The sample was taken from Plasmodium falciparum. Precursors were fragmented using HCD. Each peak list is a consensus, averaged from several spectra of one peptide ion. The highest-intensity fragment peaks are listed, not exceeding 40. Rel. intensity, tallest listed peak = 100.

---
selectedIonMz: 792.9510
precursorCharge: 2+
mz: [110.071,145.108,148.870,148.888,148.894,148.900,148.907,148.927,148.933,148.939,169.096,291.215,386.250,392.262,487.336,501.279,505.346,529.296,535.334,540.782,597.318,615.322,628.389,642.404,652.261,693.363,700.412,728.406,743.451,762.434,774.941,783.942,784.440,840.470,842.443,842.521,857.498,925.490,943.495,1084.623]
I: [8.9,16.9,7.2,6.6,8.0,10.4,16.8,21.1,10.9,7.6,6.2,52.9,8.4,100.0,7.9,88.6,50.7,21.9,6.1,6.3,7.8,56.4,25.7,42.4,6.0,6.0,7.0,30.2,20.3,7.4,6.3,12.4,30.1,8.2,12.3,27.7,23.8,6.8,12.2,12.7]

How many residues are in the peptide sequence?
11 amino acid residues.

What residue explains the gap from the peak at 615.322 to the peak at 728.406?
Between the peaks lies a gap of 113.084, matching leucine or isoleucine (L/I), for which the residue mass is 113.084.

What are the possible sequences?
(itraq4)-LQDNINTHLTK(itraq4)
Conf.: 99%

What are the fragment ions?
- 110.071: imm(H)
- 145.108: cleaved tag
- 291.215: y1
- 386.250: b2
- 392.262: y2
- 487.336: y3-H2O
- 501.279: b3
- 505.346: y3
- 540.782: b8²⁺
- 597.318: b9²⁺
- 615.322: b4
- 642.404: y4
- 700.412: a5
- 728.406: b5
- 743.451: y5
- 783.942: precursor-H2O²⁺
- 784.440: precursor-NH3²⁺
- 840.470: y6-NH3
- 842.443: b6
- 857.498: y6
- 925.490: b7-H2O
- 943.495: b7
- 1084.623: y8

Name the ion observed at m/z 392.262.
The peak at m/z 392.262 belongs to y2, i.e. the last 2 residues (TK), charge 1+.

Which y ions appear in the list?
y1, y2, y3, y4, y5, y6 and y8.